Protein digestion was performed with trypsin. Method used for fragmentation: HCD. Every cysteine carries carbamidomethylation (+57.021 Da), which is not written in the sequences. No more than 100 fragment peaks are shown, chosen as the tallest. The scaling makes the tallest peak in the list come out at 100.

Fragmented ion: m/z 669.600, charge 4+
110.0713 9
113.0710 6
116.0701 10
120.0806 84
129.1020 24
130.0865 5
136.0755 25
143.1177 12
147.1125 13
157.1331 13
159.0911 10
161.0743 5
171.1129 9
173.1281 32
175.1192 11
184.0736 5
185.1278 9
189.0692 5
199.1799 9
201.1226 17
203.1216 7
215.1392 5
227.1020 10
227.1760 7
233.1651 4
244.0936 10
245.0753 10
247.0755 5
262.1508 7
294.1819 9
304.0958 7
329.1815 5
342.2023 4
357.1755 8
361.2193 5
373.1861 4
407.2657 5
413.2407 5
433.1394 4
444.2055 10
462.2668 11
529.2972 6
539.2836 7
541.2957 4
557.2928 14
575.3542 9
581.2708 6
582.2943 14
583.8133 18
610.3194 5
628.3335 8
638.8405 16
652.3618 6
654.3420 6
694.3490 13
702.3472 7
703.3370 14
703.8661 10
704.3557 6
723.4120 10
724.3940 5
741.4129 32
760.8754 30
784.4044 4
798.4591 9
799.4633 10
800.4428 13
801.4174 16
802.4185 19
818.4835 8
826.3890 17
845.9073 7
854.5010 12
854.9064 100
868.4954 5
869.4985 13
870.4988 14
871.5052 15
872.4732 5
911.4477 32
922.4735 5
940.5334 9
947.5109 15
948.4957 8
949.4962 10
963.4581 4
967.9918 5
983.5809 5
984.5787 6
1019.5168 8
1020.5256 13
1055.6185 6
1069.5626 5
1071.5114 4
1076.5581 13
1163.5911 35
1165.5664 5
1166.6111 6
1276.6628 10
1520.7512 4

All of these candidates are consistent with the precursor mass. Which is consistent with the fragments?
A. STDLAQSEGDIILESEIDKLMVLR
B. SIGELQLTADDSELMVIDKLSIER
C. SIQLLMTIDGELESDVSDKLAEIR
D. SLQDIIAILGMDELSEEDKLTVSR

Pick D, SLQDIIAILGMDELSEEDKLTVSR.

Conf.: 0.99
Fragment annotation: y1 175.1192, y2 262.1508, y3 361.2193, y4 462.2668, y5 575.3542, y8 947.5109, y9 1076.5581, y10 1163.5911, y10^2+ 582.2943, y11 1276.6628, y11^2+ 638.8405, y13 1520.7512, y13^2+ 760.8754, y14^2+ 826.3890, y15^2+ 854.9064, y16^2+ 911.4477, y17^2+ 967.9918, b2 201.1226, b3 329.1815, b4 444.2055, b5 557.2928, b7 741.4129, b8 854.5010, y12-H2O^2+ 694.3490, y15-H2O^2+ 845.9073, b5-H2O 539.2836, b6-H2O 652.3618, b7-NH3 724.3940, a2 173.1281, a5 529.2972, internal LG-CO 143.1177, internal IA-CO 157.1331, internal GM-CO 161.0743, internal LG 171.1129, internal IA 185.1278, internal GM 189.0692, internal II-CO 199.1799, internal LT 215.1392, internal II 227.1760, internal QD 244.0936, internal DE 245.0753, internal MD 247.0755, internal GMD 304.0958, internal DII 342.2023, internal LQD 357.1755, internal DIIA 413.2407, internal GMDE 433.1394